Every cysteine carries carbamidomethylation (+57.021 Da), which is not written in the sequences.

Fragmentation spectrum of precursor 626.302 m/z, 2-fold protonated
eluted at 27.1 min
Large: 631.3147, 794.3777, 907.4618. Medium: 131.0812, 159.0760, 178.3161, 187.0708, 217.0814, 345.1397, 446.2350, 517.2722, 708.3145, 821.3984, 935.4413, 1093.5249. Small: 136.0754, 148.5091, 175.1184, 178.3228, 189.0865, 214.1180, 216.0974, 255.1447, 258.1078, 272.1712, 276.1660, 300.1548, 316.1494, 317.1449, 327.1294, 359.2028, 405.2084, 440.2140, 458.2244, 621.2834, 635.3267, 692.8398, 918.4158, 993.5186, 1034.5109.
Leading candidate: SAGELYNASSPR
Estimated probability: 99%
Mods: none
Monoisotopic mass: 1250.5891 Da
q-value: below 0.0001
Residues the ladder does not order: S1-A2
Annotation: 131.08 is a2 | 136.08 is imm. Y | 159.08 is b2 | 175.12 is y1 | 187.07 is int(GE) | 216.10 is b3 | 255.14 is y2-NH3 | 258.11 is int(AGE) | 272.17 is y2 | 300.15 is int(GEL) | 317.14 is a4 | 327.13 is b4-H2O | 345.14 is b4 | 359.20 is y3 | 440.21 is b5-H2O | 446.24 is y4 | 458.22 is b5 | 517.27 is y5 | 621.28 is b6 | 631.31 is y6 | 794.38 is y7 | 907.46 is y8 | 1093.52 is y10
Probably co-isolated: SEVNLSTDETR/2 at m/z 625.80, with 217.08 is b2 | 276.17 is y2 | 316.15 is b3 | 405.21 is y3 | 708.31 is y6 | 821.40 is y7 | 935.44 is y8 | 1034.51 is y9

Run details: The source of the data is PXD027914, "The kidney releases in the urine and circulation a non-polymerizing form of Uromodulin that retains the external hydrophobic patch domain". Peptides were produced with trypsin as the protease. The technique used to fragment the peptides was HCD.